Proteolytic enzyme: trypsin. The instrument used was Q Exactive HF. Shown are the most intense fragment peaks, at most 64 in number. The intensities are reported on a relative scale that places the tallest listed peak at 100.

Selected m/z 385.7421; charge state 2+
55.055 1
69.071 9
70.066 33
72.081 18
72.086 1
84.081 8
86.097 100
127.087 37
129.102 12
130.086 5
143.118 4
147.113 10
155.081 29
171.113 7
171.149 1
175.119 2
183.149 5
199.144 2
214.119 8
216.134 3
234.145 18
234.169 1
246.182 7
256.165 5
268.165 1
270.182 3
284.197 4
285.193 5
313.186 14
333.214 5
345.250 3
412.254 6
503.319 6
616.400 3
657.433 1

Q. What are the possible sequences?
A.
1) GPIGLVSK, probability 0.99

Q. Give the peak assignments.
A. [(70.066, "imm P"), (72.081, "imm V"), (84.081, "imm K-NH3"), (86.097, "imm L/I"), (127.087, "a2"), (129.102, "y1-H2O"), (130.086, "y1-NH3"), (143.118, "internal-IG-CO"), (147.113, "y1"), (155.081, "b2"), (171.113, "internal-IG"), (216.134, "y2-H2O"), (234.145, "y2"), (268.165, "b3"), (270.182, "internal-GLV"), (284.197, "internal-IGL"), (333.214, "y3"), (503.319, "y5"), (616.400, "y6")]

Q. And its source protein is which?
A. Succinate--CoA ligase [ADP-forming] subunit alpha (sucD, A0A2T7W1D0, Microbacterium testaceum), residues 157 to 164; the same sequence is also encoded elsewhere (other genes: 1).

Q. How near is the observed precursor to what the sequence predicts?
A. The error is -0.2 ppm, given a calculated m/z of 385.7422.